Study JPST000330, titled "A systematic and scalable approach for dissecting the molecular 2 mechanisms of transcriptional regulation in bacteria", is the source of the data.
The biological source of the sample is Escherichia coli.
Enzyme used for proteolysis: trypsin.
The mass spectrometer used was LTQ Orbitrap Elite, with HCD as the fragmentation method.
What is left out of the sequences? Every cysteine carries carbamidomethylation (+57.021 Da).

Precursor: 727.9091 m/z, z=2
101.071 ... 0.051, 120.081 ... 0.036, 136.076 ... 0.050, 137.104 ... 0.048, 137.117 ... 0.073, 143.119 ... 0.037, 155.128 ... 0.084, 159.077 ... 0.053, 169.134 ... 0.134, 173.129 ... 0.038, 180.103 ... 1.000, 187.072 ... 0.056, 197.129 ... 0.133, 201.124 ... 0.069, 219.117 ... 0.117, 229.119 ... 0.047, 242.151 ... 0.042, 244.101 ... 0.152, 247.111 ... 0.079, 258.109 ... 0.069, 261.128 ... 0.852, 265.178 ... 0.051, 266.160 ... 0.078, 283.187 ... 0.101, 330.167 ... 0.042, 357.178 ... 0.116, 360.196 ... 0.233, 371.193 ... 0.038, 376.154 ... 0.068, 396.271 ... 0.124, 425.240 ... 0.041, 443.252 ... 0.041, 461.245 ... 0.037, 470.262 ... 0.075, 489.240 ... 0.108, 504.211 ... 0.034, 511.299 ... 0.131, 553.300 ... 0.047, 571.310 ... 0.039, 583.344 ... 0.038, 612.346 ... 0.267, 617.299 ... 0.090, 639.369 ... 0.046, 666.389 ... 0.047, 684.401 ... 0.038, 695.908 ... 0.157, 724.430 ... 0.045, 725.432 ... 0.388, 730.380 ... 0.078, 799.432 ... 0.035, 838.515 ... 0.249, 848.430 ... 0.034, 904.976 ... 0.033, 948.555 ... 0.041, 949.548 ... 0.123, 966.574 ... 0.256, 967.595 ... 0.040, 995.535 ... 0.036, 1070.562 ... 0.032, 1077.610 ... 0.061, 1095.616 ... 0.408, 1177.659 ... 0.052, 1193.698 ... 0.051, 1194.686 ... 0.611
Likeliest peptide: LM[Oxidation]VEQILTDLQK[Label:13C(6)15N(2)]
Probability: 90%
PTMs: oxidation on M2 and a heavy SILAC label on K12
Monoisotopic mass: 1453.7942 Da
Protein: UDP-glucose 4-epimerase (galE, P09147)
Residues: 154-165
Precursor neutral mass: 1453.804 Da
Order not fixed by the main ion series: L1-M2
Peak labels: 101.07: Imm-Q; 137.12: y_1-H2O; 155.13: y_1; 197.13: b_2-CH4SO; 201.12: internal VE-CO; 219.12: internal M[Oxidation]V-CO; 229.12: internal VE; 242.15: internal QI; 247.11: internal M[Oxidation]V; 258.11: internal EQ; 261.13: b_2; 265.18: y_2-H2O; 266.16: y_2-NH3; 283.19: y_2; 330.17: internal LTD; 357.18: internal VEQ; 360.20: b_3; 371.19: internal EQI; 376.15: internal M[Oxidation]VE; 396.27: y_3; 425.24: b_4-CH4SO; 443.25: internal ILTD; 461.25: a_4; 470.26: internal VEQI; 489.24: b_4; 504.21: internal M[Oxidation]VEQ; 511.30: y_4; 553.30: b_5-CH4SO; 612.35: y_5; 617.30: b_5; 666.39: b_6-CH4SO; 695.91: p-CH4SO(2+); 725.43: y_6; 730.38: b_6; 838.52: y_7; 948.56: y_8-H2O; 949.55: y_8-NH3; 966.57: y_8; 1077.61: y_9-H2O; 1095.62: y_9; 1177.66: y_10-NH3; 1194.69: y_10